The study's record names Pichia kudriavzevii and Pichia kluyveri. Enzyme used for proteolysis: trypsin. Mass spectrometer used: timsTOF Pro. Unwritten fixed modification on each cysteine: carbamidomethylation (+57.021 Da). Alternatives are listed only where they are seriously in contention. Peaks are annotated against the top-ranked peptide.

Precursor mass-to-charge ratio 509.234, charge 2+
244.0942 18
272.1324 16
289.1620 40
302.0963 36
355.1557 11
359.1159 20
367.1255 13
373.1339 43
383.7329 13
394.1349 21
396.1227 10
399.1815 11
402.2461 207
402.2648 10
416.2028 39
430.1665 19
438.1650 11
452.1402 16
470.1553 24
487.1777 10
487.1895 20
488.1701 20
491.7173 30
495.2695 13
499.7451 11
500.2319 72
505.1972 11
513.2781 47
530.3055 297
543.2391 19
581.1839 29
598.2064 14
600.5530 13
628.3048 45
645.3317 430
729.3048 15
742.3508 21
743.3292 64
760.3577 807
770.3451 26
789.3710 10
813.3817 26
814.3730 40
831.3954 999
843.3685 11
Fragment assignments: 289.1620 y(2); 402.2461 y(3); 530.3055 y(4); 645.3317 y(5); 760.3577 y(6); 831.3954 y(7); 416.2028 y(7)++; 373.1339 b(4); 729.3048 b(7); 272.1324 y(2)-NH3; 513.2781 y(4)-NH3; 628.3048 y(5)-NH3; 742.3508 y(6)-H2O; 743.3292 y(6)-NH3; 813.3817 y(7)-H2O; 814.3730 y(7)-NH3; 470.1553 b(5)-H2O; 598.2064 b(6)-H2O; 500.2319 parent-H2O++; 244.0942 internal-DQ; 302.0963 internal-ADD
Possible sequences:
1. GEADDQINR, probability 99%
Modifications: none
Molecular formula: C39H64N14O18
Bond coverage: 6 of 8